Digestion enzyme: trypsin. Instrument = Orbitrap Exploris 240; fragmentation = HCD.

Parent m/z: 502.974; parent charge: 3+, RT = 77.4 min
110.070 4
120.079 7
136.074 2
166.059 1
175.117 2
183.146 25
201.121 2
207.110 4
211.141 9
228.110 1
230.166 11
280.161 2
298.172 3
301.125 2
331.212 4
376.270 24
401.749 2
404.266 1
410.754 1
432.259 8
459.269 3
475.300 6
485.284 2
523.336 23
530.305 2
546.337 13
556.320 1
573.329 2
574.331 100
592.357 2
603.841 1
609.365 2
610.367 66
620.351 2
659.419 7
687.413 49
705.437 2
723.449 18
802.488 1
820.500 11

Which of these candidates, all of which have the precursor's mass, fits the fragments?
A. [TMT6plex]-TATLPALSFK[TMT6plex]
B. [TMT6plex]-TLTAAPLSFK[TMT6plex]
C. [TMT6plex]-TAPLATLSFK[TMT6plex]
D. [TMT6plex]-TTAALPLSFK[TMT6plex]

It is D, [TMT6plex]-TTAALPLSFK[TMT6plex]. The matched b and y ions number 5 for A, 8 for B, 5 for C and 10 for D.

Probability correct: 0.99
Peak annotations: 574.331 b4+ | 610.367 y3+ | 687.413 b5+ | 183.146 LP-CO internal | 376.270 y1+ | 523.336 y2+ | 723.449 y4+ | 546.337 a4+ | 820.500 y5+ | 230.166 whole tag | 211.141 LP internal | 432.259 b2+ | 659.419 a5+ | 120.079 imm(F) | 475.300 a3+ | 331.212 b1+ | 298.172 PLS internal | 705.437 y4-H2O+ | 485.284 b3-H2O+ | 592.357 y3-H2O+ | 201.121 LS internal | 280.161 PLS-H2O internal | 401.749 y5-H2O++ | 556.320 b4-H2O+ | 802.488 y5-H2O+ | 404.266 a2+ | 410.754 y5++